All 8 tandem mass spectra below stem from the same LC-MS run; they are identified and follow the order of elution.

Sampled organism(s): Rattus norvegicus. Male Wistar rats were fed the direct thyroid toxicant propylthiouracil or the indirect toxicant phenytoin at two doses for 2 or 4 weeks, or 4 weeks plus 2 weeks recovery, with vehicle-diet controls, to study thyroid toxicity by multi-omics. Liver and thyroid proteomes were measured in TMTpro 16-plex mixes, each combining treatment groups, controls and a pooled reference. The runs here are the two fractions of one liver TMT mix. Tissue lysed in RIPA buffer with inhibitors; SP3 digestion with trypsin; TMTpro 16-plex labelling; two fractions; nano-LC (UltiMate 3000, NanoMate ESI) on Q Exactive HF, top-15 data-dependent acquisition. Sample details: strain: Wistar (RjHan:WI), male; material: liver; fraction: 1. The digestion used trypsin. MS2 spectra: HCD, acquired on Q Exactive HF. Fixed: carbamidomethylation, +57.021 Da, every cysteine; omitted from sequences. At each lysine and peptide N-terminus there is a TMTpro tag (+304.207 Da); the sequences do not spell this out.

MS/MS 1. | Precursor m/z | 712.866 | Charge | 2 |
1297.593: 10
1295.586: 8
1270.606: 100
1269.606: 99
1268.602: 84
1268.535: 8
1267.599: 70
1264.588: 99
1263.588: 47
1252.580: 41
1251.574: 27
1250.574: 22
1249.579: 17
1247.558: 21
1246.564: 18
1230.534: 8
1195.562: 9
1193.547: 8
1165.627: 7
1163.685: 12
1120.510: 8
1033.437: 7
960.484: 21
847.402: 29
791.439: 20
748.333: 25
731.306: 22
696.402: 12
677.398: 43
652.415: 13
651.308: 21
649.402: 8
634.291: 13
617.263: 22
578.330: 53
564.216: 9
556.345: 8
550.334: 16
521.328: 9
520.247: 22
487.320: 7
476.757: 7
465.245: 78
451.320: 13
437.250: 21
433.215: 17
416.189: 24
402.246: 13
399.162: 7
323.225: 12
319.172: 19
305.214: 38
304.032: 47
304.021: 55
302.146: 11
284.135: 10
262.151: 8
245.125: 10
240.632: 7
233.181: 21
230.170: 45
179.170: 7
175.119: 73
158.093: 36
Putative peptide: CIVNNSNGSR (confident, 99%)
Modifications: only the fixed ones; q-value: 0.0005
Matched peaks:
| m/z | ion |
|---|---|
| 465.25 | b1 |
| 175.12 | y1 |
| 578.33 | b2 |
| 677.40 | b3 |
| 305.21 | whole tag |
| 158.09 | y1-NH3 |
| 847.40 | y8 |
| 748.33 | y7 |
| 416.19 | y4-NH3 |
| 617.26 | y6-NH3 |
| 731.31 | y7-NH3 |
| 520.25 | y5 |
| 437.25 | a1 |
| 960.48 | y9 |
| 791.44 | b4 |
| 319.17 | y3 |
| 433.22 | y4 |
| 550.33 | a2 |
| 634.29 | y6 |
| 302.15 | y3-NH3 |
| 245.13 | y2-NH3 |
| 649.40 | a3 |
| 262.15 | y2 |

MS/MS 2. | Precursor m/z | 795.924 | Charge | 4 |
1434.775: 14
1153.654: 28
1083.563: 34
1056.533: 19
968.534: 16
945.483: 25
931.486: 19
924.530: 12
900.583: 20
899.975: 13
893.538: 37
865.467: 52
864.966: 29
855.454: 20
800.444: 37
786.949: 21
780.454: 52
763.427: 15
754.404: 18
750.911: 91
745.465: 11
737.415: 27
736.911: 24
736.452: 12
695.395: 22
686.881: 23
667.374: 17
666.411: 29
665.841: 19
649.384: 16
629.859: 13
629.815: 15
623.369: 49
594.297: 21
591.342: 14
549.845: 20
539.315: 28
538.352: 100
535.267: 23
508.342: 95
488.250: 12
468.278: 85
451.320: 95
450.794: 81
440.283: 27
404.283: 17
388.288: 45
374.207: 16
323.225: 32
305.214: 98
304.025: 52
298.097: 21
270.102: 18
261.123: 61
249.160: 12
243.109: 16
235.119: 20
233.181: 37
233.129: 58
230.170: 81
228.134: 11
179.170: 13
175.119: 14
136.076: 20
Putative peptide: YKPTCNQVECHPYLNQSK with an M+2 precursor (confident, 99%)
Modifications: only the fixed ones; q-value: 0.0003
Matched peaks:
| m/z | ion |
|---|---|
| 538.35 | y2 |
| 305.21 | whole tag |
| 451.32 | y1 |
| 750.91 | b7++ |
| 468.28 | b1 |
| 450.79 | b2++ |
| 780.45 | y4 |
| 865.47 | b9++ iso1 |
| 800.44 | b8++ |
| 893.54 | y5 |
| 864.97 | b9++ |
| 666.41 | y3 |
| 1153.65 | y7 |
| 440.28 | a1 |
| 686.88 | b6++ |
| 136.08 | imm. Y |
| 549.85 | b4++ |
| 900.58 | b2 |
| 374.21 | int. PYL |
| 649.38 | y3-NH3 |
| 763.43 | y4-NH3 |
| 629.86 | b5++ |
| 488.25 | int. PYLN |

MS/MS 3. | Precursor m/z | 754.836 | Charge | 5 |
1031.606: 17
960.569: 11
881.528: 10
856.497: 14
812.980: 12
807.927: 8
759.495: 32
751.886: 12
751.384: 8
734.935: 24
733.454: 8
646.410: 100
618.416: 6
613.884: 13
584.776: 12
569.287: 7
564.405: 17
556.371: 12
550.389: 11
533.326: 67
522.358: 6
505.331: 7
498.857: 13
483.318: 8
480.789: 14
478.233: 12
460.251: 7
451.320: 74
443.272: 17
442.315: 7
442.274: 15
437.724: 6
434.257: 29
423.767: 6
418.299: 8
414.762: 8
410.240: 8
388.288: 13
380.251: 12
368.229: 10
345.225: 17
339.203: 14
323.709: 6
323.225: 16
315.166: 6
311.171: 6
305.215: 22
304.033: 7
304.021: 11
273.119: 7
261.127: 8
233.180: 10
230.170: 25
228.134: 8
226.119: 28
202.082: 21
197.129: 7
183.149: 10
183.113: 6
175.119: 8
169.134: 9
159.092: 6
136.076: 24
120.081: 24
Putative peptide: EVILSGGAINSPQLLM[Oxidation]LSGVGNADDLKK with an M+2 precursor (confident, 98%)
Modifications: oxidation on M16; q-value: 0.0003
Matched peaks:
| m/z | ion |
|---|---|
| 646.41 | b3 |
| 451.32 | y1 |
| 533.33 | b2 |
| 759.50 | b4 |
| 434.26 | b1 |
| 226.12 | int. PQ |
| 734.94 | y8++ |
| 305.22 | whole tag |
| 202.08 | int. NS |
| 1031.61 | b8 |
| 339.20 | int. PQL |
| 856.50 | y11++ |
| 498.86 | y3++ |
| 613.88 | y5++ |
| 812.98 | y10++ |
| 556.37 | y4++ |
| 960.57 | b7 |
| 261.13 | int. LM[Oxidation] |
| 228.13 | int. IN |
| 273.12 | int. SGGA |
| 505.33 | a2 |
| 442.32 | y2++ |
| 618.42 | a3 |
| 315.17 | int. INS |

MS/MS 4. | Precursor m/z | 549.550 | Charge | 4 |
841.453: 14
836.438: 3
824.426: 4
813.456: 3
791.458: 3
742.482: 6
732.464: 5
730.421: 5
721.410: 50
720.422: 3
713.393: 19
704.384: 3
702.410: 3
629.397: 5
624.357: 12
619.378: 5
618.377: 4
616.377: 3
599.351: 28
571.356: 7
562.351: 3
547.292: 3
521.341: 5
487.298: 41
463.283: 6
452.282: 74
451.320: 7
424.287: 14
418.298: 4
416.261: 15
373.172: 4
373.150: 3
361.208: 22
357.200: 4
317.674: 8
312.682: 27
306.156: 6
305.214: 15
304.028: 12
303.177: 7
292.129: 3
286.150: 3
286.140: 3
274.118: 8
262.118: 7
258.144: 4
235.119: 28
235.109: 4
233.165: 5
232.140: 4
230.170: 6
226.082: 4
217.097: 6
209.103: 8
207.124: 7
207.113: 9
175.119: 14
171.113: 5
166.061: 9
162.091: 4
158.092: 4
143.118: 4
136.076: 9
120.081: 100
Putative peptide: FFNQLFSGLDPHALAGR with an M+1 precursor (confident, 99%)
Modifications: only the fixed ones; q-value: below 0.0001
Matched peaks:
| m/z | ion |
|---|---|
| 120.08 | imm. F |
| 452.28 | b1 |
| 721.41 | y7 |
| 487.30 | y5 |
| 235.12 | int. PH |
| 599.35 | b2 |
| 312.68 | y6++ |
| 361.21 | y7++ |
| 713.39 | b3 |
| 416.26 | y4 |
| 305.21 | whole tag |
| 424.29 | a1 |
| 841.45 | b4 |
| 175.12 | y1 |
| 624.36 | y6 |
| 207.11 | int. FS-CO |
| 209.10 | int. HA |
| 274.12 | int. FSG-H2O |
| 303.18 | y3 |
| 571.36 | a2 |
| 207.12 | int. PH-CO |
| 262.12 | int. FN |
| 306.16 | int. PHA |
| 217.10 | int. FS-H2O |
| 171.11 | int. GL |
| 158.09 | y1-NH3 |
| 824.43 | b4-NH3 |
| 143.12 | int. GL-CO |
| 235.11 | int. FS |
| 232.14 | y2 |
| 373.17 | int. SGLD |
| 258.14 | int. SGL |
| 836.44 | y8 |
| 547.29 | y11++ |
| 286.14 | int. GLD |
| 286.15 | y3-NH3 |
| 292.13 | int. FSG |
| 704.38 | y7-NH3 |
| 813.46 | a4 |

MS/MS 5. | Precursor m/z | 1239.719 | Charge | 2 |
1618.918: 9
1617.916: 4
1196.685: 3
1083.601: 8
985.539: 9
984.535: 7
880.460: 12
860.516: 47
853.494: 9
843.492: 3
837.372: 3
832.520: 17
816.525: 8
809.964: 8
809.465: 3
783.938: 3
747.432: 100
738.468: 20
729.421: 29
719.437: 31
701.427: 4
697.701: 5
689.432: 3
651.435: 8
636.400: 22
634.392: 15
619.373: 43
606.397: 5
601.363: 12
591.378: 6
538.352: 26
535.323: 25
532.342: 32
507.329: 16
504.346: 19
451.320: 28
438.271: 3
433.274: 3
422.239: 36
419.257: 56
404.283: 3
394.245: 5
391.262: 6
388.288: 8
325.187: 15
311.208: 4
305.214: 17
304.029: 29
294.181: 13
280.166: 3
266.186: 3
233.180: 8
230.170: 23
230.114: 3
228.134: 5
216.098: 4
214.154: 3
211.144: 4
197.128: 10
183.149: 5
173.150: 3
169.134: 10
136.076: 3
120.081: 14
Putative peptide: NLSQLPPVQIVMDSLSK with an M+1 precursor (confident, 99%)
Modifications: only the fixed ones; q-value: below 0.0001
Matched peaks:
| m/z | ion |
|---|---|
| 747.43 | b4 |
| 419.26 | b1 |
| 860.52 | b5 |
| 619.37 | b3 |
| 422.24 | int. PPVQ |
| 532.34 | b2 |
| 719.44 | a4 |
| 729.42 | b4-H2O |
| 451.32 | y1 |
| 538.35 | y2 |
| 535.32 | int. PPVQI |
| 738.47 | y4 |
| 504.35 | a2 |
| 832.52 | a5 |
| 305.21 | whole tag |
| 325.19 | int. PVQ |
| 634.39 | int. PPVQIV |
| 294.18 | int. PPV |
| 601.36 | b3-H2O |
| 197.13 | int. PV |
| 169.13 | int. PV-CO |
| 985.54 | y6 iso1 |
| 1618.92 | y12 iso1 |
| 853.49 | y5 |
| 1083.60 | y7 |
| 651.44 | y3 |
| 809.96 | y12++ iso1 |
| 984.54 | y6 |
| 391.26 | a1 |
| 591.38 | a3 |
| 183.15 | int. LP-CO |
| 228.13 | int. VQ |
| 1617.92 | y12 |
| 211.14 | int. LP |
| 216.10 | int. SQ |
| 1196.69 | y8 |
| 438.27 | int. PVQI |
| 843.49 | b5-NH3 |
| 809.47 | y12++ |

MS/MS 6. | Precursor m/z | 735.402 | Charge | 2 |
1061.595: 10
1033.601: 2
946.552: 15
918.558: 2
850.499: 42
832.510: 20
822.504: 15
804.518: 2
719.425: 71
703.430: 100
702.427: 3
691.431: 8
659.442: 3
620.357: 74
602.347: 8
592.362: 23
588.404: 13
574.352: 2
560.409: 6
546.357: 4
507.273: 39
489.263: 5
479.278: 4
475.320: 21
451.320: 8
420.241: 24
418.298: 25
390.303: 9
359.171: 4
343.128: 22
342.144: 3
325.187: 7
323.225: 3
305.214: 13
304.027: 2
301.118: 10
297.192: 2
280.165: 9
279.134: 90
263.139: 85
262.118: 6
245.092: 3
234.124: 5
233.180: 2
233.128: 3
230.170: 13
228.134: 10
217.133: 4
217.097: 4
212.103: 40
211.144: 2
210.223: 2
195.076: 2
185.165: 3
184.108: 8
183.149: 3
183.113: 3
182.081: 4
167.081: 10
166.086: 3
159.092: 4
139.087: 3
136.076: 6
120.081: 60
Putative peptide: DSIVLNFNPF (confident, 99%)
Modifications: only the fixed ones; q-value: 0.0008
Matched peaks:
| m/z | ion |
|---|---|
| 263.14 | y2 |
| 620.36 | b3 |
| 719.43 | b4 |
| 120.08 | imm. F |
| 212.10 | int. NP |
| 507.27 | b2 |
| 420.24 | b1 |
| 592.36 | a3 |
| 832.51 | b5 |
| 946.55 | b6 |
| 305.21 | whole tag |
| 228.13 | int. LN |
| 691.43 | a4 |
| 602.35 | b3-H2O |
| 184.11 | int. NP-CO |
| 262.12 | int. NF |
| 234.12 | int. NF-CO |
| 489.26 | b2-H2O |
| 359.17 | y3-H2O |
| 479.28 | a2 |
| 166.09 | y1 |
| 918.56 | a6 |
| 804.52 | a5 |

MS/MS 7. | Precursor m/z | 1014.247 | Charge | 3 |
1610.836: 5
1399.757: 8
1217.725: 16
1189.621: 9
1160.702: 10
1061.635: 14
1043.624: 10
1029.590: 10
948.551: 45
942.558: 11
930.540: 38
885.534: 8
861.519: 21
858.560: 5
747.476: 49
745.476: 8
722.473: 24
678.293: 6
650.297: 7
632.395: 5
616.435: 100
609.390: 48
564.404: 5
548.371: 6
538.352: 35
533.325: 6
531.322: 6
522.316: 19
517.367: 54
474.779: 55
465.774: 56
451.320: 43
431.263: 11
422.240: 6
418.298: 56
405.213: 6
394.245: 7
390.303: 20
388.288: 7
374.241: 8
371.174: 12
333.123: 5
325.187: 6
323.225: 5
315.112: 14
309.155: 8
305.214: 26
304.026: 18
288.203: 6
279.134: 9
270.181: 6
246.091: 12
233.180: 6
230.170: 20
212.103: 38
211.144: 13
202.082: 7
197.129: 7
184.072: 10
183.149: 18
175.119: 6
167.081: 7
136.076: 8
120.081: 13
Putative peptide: IVVMNSLVGIVPNPLCSGYIASK with an M+1 precursor (confident, 99%)
Modifications: only the fixed ones; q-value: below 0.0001
Matched peaks:
| m/z | ion |
|---|---|
| 616.44 | b3 |
| 418.30 | b1 |
| 517.37 | b2 |
| 747.48 | b4 |
| 609.39 | y3 |
| 948.55 | b6 |
| 451.32 | y1 |
| 930.54 | b6-H2O |
| 212.10 | int. PN |
| 538.35 | y2 |
| 305.21 | whole tag |
| 722.47 | y4 |
| 861.52 | b5 |
| 390.30 | a1 |
| 183.15 | int. PL-CO |
| 1217.73 | b9 |
| 1061.64 | b7 |
| 315.11 | int. MNS-H2O |
| 211.14 | int. PL |
| 371.17 | int. PLC |
| 246.09 | int. MN |
| 942.56 | y6 |
| 1160.70 | b8 |
| 1043.62 | b7-H2O |
| 1029.59 | y7 |
| 184.07 | int. NS-H2O |
| 1189.62 | y8 |
| 136.08 | imm. Y |
| 1399.76 | y10 |
| 309.16 | int. PNP |
| 885.53 | y5 |
| 197.13 | int. VP |
| 202.08 | int. NS |
| 405.21 | int. GYIA |
| 325.19 | int. NPL |
| 422.24 | int. PNPL |
| 678.29 | int. PLCSGY |
| 270.18 | int. LVG |
| 333.12 | int. MNS |

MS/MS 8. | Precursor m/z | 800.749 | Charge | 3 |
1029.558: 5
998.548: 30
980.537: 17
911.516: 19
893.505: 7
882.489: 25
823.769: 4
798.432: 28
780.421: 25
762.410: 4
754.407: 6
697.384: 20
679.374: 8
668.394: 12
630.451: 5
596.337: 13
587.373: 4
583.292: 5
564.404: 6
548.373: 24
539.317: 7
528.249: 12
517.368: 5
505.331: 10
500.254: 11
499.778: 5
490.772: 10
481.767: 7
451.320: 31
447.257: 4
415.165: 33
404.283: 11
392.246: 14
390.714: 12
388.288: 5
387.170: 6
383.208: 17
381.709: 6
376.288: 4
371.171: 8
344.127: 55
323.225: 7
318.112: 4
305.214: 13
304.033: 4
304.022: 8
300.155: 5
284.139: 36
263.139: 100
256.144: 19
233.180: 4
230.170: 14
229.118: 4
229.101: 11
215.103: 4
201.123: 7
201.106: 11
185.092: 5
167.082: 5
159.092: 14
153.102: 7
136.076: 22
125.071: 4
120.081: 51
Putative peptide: SFGTTISPWVVPMDALMPF (fairly confident, 90%)
Modifications: only the fixed ones; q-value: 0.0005
Matched peaks:
| m/z | ion |
|---|---|
| 263.14 | y2 |
| 344.13 | int. PMD |
| 120.08 | imm. F |
| 415.17 | int. PMDA |
| 998.55 | b7 |
| 798.43 | b5 |
| 780.42 | b5-H2O |
| 697.38 | b4 |
| 911.52 | b6 |
| 980.54 | b7-H2O |
| 383.21 | int. PWV |
| 392.25 | b1 |
| 159.09 | imm. W |
| 596.34 | b3 |
| 305.21 | whole tag |
| 528.25 | int. PMDAL |
| 371.17 | int. SPW |
| 679.37 | b4-H2O |
| 893.51 | b6-H2O |
| 539.32 | b2 |
| 300.16 | int. DAL |
| 318.11 | int. MDA |